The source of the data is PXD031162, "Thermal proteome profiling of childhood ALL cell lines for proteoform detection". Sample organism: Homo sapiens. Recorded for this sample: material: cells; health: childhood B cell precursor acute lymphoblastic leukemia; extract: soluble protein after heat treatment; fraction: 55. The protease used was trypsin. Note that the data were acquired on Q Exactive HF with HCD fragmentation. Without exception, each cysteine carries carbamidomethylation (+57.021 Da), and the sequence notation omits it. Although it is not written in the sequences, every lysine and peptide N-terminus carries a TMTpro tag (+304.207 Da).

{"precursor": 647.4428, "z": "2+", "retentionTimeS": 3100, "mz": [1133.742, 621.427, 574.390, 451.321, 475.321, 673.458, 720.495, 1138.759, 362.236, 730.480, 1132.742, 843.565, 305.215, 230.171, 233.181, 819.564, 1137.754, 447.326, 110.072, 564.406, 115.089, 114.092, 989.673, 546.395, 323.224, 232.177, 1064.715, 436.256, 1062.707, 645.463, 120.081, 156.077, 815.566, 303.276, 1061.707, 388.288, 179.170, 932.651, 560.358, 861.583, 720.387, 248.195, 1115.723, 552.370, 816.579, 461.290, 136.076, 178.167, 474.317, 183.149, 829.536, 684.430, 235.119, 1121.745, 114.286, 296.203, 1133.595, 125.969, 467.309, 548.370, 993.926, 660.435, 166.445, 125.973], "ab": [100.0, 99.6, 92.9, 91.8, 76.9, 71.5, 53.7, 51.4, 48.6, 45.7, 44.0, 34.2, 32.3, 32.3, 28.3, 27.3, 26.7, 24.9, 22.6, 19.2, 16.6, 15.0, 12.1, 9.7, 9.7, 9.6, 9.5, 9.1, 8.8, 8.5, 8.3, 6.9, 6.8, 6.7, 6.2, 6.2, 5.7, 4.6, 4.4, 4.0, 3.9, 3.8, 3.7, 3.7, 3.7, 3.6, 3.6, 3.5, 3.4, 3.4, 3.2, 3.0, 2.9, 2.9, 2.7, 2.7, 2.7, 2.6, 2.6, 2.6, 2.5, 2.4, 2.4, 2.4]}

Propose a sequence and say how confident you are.
GIVVGIK
Chance of being right: 99%

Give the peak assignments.
305.215 (intact tag); 362.236 (b1); 447.326 (a2); 451.321 (y1); 475.321 (b2); 546.395 (a3); 564.406 (y2); 574.390 (b3); 621.427 (y3); 645.463 (a4); 673.458 (b4); 720.495 (y4); 730.480 (b5); 815.566 (a6); 819.564 (y5); 843.565 (b6); 932.651 (y6)

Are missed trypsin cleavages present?
No, none.

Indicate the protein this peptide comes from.
Fructose-bisphosphate aldolase C (ALDOC, P09972), residues 102 to 108; it is shared, with other genes numbering 1.

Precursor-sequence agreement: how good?
The error is +2.6 ppm relative to the theoretical m/z of 647.4411.

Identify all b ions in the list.
b1, b2, b3, b4, b5 and b6.